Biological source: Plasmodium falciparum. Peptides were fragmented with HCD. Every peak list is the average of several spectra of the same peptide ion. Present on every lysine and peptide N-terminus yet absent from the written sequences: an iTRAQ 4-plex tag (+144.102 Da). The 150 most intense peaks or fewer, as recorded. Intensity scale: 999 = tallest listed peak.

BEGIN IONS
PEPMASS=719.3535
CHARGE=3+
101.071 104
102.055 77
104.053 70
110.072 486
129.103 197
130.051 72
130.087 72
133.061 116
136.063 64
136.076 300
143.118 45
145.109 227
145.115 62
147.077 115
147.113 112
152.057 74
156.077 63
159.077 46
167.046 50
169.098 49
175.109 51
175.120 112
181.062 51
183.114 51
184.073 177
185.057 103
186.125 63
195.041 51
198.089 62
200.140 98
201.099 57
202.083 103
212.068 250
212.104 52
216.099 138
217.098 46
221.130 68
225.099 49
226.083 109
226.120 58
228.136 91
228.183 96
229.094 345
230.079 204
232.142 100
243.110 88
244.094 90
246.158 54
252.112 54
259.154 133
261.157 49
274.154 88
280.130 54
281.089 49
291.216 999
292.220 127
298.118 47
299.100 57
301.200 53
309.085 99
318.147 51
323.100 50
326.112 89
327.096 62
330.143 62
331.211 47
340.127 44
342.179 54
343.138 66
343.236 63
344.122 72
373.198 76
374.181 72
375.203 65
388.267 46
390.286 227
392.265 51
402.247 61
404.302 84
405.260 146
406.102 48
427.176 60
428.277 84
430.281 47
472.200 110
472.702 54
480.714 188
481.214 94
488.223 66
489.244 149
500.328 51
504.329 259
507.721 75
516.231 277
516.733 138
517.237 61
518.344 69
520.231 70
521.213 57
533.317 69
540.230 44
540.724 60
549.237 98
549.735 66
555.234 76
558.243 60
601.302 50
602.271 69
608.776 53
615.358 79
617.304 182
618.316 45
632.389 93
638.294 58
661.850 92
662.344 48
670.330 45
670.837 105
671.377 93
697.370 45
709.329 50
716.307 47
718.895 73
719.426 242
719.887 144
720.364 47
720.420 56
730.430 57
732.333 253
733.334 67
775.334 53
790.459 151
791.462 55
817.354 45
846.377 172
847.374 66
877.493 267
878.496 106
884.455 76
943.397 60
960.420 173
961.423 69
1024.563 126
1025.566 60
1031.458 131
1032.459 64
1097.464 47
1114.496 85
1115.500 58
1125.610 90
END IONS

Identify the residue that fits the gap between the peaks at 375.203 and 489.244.
It works out to 114.041, which fits asparagine (N) (residue mass 114.043).

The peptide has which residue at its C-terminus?
Lysine, K.

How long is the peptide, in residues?
Its length is 17 residues.

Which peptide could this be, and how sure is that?
ETNQDNNATFSASQNVK (high, 99%)

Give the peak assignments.
Imm-Q 101.07
Imm-E 102.06
cleaved tag 145.11
a1 246.16
b1 274.15
y1 291.22
y1 M+1 292.22
internal SQN 330.14
internal QNV 342.18
internal DNN 344.12
b2 375.20
y2 390.29
b3 489.24
y3 504.33
y4-NH3 615.36
b4 617.30
b4 M+1 618.32
y4 632.39
b5 732.33
b5 M+1 733.33
y6 790.46
y6 M+1 791.46
b6 846.38
b6 M+1 847.37
y7 877.49
y7 M+1 878.50
b7-NH3 943.40
b7 960.42
b7 M+1 961.42
y8 1024.56
y8 M+1 1025.57
b8 1031.46
b8 M+1 1032.46
b9-H2O 1114.50
b9-H2O M+1 1115.50
y9 1125.61

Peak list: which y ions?
y1, y2, y3, y4, y6, y7, y8 and y9.

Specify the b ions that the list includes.
b1, b2, b3, b4, b5, b6, b7 and b8.

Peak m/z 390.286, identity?
Ion y2 is the peak at m/z 390.286: the last 2 residues (VK), charge 1+.